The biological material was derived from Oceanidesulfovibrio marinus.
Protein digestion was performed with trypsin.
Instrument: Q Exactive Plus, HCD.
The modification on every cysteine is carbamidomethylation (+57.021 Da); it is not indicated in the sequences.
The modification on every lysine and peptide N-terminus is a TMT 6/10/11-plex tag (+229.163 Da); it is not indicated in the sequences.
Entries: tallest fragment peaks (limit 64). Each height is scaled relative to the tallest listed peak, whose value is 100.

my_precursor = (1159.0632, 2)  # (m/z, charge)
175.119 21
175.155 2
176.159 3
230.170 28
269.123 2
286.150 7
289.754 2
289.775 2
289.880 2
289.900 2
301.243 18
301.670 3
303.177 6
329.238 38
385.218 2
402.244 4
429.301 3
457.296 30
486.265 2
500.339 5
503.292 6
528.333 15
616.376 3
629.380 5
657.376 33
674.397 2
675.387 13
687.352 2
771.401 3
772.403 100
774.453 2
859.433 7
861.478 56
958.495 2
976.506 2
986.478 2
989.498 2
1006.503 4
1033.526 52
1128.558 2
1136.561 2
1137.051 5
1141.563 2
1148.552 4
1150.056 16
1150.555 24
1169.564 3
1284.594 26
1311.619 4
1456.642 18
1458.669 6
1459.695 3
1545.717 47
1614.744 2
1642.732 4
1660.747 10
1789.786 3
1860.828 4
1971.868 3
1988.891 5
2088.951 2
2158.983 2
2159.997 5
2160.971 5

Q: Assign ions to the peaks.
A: 175.119 is y1, 303.177 is y2, 402.244 is y3, 503.292 is y4, 616.376 is y5, 774.453 is y7, 861.478 is y8, 976.506 is y9, 1033.526 is y10, 1148.552 is y11, 1311.619 is y12, 1545.717 is y14, 1660.747 is y15, 1789.786 is y16, 1860.828 is y17, 1988.891 is y18, 329.238 is b1, 457.296 is b2, 528.333 is b3, 657.376 is b4, 772.403 is b5, 859.433 is b6, 1006.503 is b7, 1169.564 is b8, 1284.594 is b9, 1456.642 is b11, 286.150 is y2-NH3, 385.218 is y3-NH3, 486.265 is y4-NH3, 958.495 is y9-H2O, 1642.732 is y15-H2O, 1971.868 is y18-NH3, 301.243 is a1, 429.301 is a2, 500.339 is a3, 629.380 is a4, 1141.563 is a8, 1150.056 is precursor-H2O(2+), 1150.555 is precursor-NH3(2+), 230.170 is cleaved tag

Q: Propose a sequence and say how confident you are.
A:
1. VQAEN[Deamidated]SFYDGDSGTLTVQR (confidence 99%)

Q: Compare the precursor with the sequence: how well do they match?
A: Using the theoretical m/z of 1159.0609, one obtains an error of +2.0 ppm.

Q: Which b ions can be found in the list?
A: b1, b2, b3, b4, b5, b6, b7, b8, b9 and b11.

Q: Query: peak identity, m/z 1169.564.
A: The signal at m/z 1169.564 corresponds to b8, namely the first 8 residues (VQAENSFY), charge 1+.

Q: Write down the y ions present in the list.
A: y1, y2, y3, y4, y5, y7, y8, y9, y10, y11, y12, y14, y15, y16, y17 and y18.